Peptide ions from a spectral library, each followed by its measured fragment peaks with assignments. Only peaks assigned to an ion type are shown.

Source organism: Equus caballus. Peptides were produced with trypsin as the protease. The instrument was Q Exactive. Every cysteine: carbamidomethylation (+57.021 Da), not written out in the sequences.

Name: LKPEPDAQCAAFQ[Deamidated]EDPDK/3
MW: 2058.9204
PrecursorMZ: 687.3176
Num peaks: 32
101.071 89 Imm-Q
120.081 365 Imm-F
129.102 999 y(1)-H2O
130.086 51 y(1)-NH3
133.043 178 Imm-C(cam)
147.113 165 y(1)
185.092 44 int(PD-CO)
199.108 73 int(PE-CO)
204.080 46 int(CA-CO)
213.087 195 int(PD)
227.103 160 int(PE)
232.075 44 int(CA)
242.186 155 b(2)
249.124 43 int(FQ[Deamidated]-CO)
262.140 105 y(2)
277.118 78 int(FQ[Deamidated])
284.124 89 int(PDA)
303.112 54 int(CAA)
341.182 61 y(3)-H2O
359.192 680 y(3)
412.183 120 int(PDAQ)
439.182 54 int(PEPD)
474.220 119 y(4)
510.218 54 int(PEPDA)
603.262 98 y(5)
638.274 59 int(PEPDAQ)
714.292 65 y(6)-H2O
732.305 101 y(6)
879.375 170 y(7)
879.458 49 b(8)
950.411 135 y(8)
1021.450 70 y(9)
Confidence: 0.99

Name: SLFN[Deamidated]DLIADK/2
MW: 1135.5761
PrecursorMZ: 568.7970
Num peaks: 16
120.081 572 Imm-F
129.102 206 y(1)-H2O
130.087 61 y(1)-NH3
147.113 83 y(1)
173.129 999 a(2)
201.123 229 b(2)
262.140 92 y(2)
333.177 232 y(3)
344.145 137 int(N[Deamidated]DL)
378.129 178 int(FN[Deamidated]D)
446.261 72 y(4)
463.218 73 b(4)
491.213 104 int(LFN[Deamidated]D)
674.373 78 y(6)
789.397 88 y(7)
936.467 139 y(8)
Confidence: 0.99